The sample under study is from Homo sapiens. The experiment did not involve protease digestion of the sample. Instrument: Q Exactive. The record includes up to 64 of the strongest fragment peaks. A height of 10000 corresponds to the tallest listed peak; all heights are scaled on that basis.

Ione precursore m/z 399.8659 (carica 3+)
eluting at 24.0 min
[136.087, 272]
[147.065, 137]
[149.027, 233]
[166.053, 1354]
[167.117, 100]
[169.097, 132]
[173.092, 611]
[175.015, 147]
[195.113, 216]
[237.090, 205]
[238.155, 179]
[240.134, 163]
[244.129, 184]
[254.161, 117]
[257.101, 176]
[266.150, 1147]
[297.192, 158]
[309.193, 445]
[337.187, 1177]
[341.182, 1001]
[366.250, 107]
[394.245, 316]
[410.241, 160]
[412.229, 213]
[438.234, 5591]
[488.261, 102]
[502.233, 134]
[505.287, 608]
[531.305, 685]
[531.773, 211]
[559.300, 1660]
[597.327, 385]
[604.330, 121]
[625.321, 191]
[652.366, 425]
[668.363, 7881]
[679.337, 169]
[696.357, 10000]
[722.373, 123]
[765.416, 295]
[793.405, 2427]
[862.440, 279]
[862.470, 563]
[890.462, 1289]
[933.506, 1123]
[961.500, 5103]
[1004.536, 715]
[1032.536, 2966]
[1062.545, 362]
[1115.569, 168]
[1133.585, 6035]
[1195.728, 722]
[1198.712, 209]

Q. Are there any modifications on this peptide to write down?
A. Yes, namely oxidation on M11.

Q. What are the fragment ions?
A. y1 166.053 | y2 237.090 | y5 502.233 | b2 169.097 | b4 412.229 | b5 559.300 | b6 696.357 | b7 793.405 | b8 890.462 | b9 961.500 | b10 1032.536 | y2-64 173.092 | y3-64 244.129 | y4-64 341.182 | y5-64 438.234 | y10-64 1062.545 | b6-17 679.337 | a5 531.305 | a6 668.363 | a7 765.416 | a8 862.470 | a9 933.506 | a10 1004.536 | int(PP-28) 167.117 | int(PP) 195.113 | int(PAA) 240.134 | int(PR) 254.161 | int(PPA) 266.150 | int(PPAA) 337.187 | int(PRSF) 488.261 | int(PRSFH) 625.321 | int(PRSFHP) 722.373

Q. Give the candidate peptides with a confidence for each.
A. {"APRSFHPPAAM(ox)": "99%"}